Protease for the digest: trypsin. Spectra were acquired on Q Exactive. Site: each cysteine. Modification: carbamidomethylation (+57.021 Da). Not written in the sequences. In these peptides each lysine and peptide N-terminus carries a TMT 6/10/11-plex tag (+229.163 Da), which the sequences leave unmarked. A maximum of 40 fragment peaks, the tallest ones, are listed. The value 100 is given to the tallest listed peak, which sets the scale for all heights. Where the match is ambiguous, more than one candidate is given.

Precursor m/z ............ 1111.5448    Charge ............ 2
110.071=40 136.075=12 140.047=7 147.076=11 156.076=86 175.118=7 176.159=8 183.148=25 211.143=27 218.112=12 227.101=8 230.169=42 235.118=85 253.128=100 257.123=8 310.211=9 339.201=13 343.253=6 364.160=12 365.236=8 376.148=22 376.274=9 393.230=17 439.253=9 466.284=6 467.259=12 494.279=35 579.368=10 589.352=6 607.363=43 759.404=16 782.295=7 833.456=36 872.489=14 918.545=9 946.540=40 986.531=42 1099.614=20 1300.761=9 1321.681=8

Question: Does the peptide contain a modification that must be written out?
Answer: Modifications to report: none.

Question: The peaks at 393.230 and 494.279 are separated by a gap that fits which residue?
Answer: The observed gap, 101.049, agrees with the residue mass of threonine (T), 101.048.

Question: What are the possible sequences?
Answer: YTLPELPYDYNELEPH (near certain, 99%)

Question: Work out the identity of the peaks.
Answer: 110.071 imm. H, 136.075 imm. Y, 156.076 y1, 183.148 internal LP-CO, 211.143 internal LP, 227.101 internal PE, 230.169 whole tag, 235.118 y2-H2O, 253.128 y2, 364.160 y3-H2O, 365.236 a1, 376.148 internal PYD, 393.230 b1, 466.284 a2, 494.279 b2, 579.368 a3, 589.352 b3-H2O, 607.363 b3, 782.295 internal PYDYNE, 833.456 b5, 918.545 a6, 946.540 b6, 1321.681 b9